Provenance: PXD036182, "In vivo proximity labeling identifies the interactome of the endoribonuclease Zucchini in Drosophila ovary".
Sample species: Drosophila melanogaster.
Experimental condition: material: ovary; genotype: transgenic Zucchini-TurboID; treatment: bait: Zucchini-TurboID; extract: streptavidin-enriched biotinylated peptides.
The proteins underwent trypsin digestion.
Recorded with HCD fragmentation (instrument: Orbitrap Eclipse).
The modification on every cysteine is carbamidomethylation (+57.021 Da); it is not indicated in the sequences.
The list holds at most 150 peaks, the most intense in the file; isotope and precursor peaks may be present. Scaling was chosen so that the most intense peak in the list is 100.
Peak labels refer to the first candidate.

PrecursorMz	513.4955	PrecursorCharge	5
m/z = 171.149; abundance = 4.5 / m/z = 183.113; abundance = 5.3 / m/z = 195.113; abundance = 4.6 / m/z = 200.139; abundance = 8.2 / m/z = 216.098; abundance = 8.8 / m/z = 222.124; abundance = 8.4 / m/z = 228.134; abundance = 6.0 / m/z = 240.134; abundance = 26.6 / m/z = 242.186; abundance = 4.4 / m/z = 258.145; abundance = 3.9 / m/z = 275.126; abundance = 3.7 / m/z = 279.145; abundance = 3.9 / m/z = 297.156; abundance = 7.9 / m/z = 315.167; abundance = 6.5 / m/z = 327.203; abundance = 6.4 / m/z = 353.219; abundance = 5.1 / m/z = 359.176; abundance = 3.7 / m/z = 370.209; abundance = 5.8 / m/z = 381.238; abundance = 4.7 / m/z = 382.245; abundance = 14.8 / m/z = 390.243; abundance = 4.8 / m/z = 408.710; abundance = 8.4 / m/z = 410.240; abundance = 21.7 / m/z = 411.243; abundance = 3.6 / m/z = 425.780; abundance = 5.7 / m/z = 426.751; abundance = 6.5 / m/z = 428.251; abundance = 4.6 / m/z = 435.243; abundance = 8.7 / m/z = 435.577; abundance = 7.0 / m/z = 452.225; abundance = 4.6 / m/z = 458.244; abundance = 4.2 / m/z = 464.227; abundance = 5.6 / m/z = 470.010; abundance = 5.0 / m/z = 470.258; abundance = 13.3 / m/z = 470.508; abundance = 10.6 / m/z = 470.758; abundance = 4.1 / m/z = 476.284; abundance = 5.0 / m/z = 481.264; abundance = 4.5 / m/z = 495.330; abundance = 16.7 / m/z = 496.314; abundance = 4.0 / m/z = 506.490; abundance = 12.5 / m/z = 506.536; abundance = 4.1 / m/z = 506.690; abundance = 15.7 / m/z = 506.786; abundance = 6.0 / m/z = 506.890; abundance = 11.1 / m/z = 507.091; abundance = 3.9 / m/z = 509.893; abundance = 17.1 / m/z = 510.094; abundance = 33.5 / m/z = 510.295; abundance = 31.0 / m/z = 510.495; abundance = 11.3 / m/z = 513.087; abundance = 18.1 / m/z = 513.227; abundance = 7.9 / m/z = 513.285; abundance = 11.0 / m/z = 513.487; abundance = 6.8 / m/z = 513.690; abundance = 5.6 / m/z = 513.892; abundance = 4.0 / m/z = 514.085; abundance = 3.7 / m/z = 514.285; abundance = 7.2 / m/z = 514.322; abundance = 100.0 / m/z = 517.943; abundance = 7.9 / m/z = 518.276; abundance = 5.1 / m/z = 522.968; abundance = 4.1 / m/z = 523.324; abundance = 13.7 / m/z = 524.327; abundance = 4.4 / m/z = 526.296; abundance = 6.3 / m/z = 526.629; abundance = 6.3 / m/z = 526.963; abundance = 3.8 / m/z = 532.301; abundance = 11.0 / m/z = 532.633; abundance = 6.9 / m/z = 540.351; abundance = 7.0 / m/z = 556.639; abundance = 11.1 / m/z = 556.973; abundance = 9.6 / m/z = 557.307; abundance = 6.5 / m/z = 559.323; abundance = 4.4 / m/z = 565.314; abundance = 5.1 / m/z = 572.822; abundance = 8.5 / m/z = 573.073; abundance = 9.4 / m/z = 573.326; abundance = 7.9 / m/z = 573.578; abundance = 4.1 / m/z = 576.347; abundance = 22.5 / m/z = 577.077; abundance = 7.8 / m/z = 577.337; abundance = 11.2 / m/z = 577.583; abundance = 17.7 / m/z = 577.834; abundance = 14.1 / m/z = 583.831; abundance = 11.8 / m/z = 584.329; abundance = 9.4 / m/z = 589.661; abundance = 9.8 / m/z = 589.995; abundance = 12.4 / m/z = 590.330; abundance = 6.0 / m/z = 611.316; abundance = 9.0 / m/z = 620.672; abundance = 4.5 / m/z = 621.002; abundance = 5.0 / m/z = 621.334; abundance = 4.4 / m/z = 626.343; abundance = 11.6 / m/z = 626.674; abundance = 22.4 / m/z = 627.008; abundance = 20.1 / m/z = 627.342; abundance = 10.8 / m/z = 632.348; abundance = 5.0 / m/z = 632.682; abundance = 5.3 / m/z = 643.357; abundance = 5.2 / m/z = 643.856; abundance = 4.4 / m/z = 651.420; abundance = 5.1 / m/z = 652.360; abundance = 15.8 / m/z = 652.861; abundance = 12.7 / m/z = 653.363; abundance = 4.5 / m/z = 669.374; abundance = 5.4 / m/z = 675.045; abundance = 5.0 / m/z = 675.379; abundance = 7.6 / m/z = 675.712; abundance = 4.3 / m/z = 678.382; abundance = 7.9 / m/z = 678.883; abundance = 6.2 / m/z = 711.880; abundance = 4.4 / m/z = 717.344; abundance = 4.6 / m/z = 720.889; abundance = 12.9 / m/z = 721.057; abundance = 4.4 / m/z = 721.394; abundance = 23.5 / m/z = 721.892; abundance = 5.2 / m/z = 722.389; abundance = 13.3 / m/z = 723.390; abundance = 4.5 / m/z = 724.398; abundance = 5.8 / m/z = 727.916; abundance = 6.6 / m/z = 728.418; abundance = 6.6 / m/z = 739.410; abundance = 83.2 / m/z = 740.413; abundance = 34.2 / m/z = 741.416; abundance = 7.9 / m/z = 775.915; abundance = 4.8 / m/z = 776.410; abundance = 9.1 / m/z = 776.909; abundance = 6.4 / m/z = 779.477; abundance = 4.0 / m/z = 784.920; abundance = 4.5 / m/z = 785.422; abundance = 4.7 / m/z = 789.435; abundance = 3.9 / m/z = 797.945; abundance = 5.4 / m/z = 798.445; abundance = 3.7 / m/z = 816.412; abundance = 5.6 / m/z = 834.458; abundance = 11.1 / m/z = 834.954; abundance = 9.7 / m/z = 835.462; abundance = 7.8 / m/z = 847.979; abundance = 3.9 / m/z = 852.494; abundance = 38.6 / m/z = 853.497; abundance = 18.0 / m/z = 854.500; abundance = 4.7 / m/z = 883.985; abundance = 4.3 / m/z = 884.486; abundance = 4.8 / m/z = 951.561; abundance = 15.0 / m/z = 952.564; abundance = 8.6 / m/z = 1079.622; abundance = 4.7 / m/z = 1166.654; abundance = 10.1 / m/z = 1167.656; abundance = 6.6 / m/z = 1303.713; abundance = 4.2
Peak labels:
- y5, 576.347
- y6 +Y, 739.410
- y6^2, 370.209
- y7 +I, 852.494
- y7^2, 426.751
- y8 +V, 951.561
- y8^2, 476.284
- y9 +Q, 1079.622
- y10 +S, 1166.654
- y10^2, 583.831
- y11 +H, 1303.713
- y11^2, 652.360
- y11^3, 435.243
- y12^2 +H, 720.889
- y13^2 +Q, 784.920
- y14^2 +V, 834.458
- y14^3, 556.639
- y15^2 +V, 883.985
- y15^3, 589.661
- y16^3 +Q, 632.348
- y17^3 +K, 675.045
- b2 +EK, 258.145
- b3 +G, 315.167
- b4 +L, 428.251
- y5-17, 559.323
- y6-18, 721.394
- y11-18^2, 643.357
- y12-18^2, 711.880
- y13-18^2, 775.915
- y13-17^2, 776.410
- b2-18, 240.134
- b3-18, 297.156
- b4-18, 410.240
- b5-18, 523.324
- b6-18, 651.420
- b7-18, 779.477
- b7-18^2, 390.243
- b14-18^2, 797.945
- b15-17^2, 847.979
- precursor-18^5, 509.893
- precursor-17^5, 510.094
- int. QV-28, 200.139
- int. SQ, 216.098
- int. QV, 228.134
- int. IK, 242.186
- int. HH, 275.126
- int. QVV, 327.203
- int. HSQV, 452.225
- b4-18+i, 411.243
- y11^3+i, 435.577
- precursor-17^5+i, 510.295
- precursor-17^5+2i, 510.495
- b5-18+i, 524.327
- y14^3+i, 556.973
- y14^3+2i, 557.307
- y10^2+i, 584.329
- y15^3+i, 589.995
- y15^3+2i, 590.330
- y16^3+i, 632.682
- y11-18^2+i, 643.856
- y11^2+i, 652.861
- y11^2+2i, 653.363
- y17^3+i, 675.379
- y17^3+2i, 675.712
- y6+i, 740.413
- y6+2i, 741.416
- y13-17^2+i, 776.909
- y13^2+i, 785.422
- b14-18^2+i, 798.445
- y14^2+i, 834.954
- y14^2+2i, 835.462
- y7+i, 853.497
- y7+2i, 854.500
- y15^2+i, 884.486
- y8+i, 952.564
- y10+i, 1167.656
Leading candidate: EKGLIKQVVQHHSQVIYTRATK - 0.99
Molecular formula: C114H191N35O32
Precursor mass error: +0.7 ppm
Matched intensity: 55%
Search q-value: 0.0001
Protein: Small ribosomal subunit protein eS25 (RpS25, P48588)
Organism: Drosophila melanogaster
Measured neutral mass: 2562.441 Da
Order taken from the database: E1-K2, T18-K22